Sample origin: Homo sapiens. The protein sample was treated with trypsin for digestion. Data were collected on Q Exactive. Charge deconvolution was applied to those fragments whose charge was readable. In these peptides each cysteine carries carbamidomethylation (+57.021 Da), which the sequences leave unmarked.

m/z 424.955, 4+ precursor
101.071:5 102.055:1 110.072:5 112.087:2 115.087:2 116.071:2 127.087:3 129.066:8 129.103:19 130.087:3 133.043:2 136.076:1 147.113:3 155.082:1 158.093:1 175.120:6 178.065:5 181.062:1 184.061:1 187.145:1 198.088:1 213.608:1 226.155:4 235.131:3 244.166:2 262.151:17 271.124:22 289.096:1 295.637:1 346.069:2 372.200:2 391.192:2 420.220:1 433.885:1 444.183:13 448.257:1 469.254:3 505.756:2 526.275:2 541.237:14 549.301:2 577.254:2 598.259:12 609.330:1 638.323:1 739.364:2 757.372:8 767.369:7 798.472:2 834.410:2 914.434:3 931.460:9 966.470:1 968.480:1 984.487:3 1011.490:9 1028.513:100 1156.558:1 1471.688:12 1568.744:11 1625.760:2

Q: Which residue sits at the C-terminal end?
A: The residue is arginine (R).

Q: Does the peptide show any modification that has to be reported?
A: No, there is none to report.

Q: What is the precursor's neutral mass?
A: It comes to 1695.791 Da, via (m/z − 1.00728) × 4.

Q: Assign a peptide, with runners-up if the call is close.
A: AGPGDRDPPTRGEESR (0.99)

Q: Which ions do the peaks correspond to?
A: y1 175.120, y2 262.151, y3 391.192, y5 577.254, y7 834.410, y8 931.460, y9 1028.513, y11^3 433.885, y13 1471.688, y14 1568.744, y15 1625.760, b2 129.066, y1-NH3 158.093, y8-NH3 914.434, y9-NH3 1011.490, y9-H2O^2 505.756, a2 101.071, internal-GP-CO 127.087, internal-GP 155.082, internal-GDRD 444.183, internal-PGDRD 541.237, internal-PPTRGE 638.323, imm. E 102.055, imm. R-NH3 112.087

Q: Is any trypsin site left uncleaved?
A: Total missed: 2 (after R6 and R11).

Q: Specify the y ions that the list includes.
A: y1, y2, y3, y5, y7, y8, y9, y11, y13, y14 and y15.

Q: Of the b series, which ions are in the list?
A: b2.

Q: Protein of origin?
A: RNA-binding protein FXR2 (FXR2, P51116), residues 466 to 481.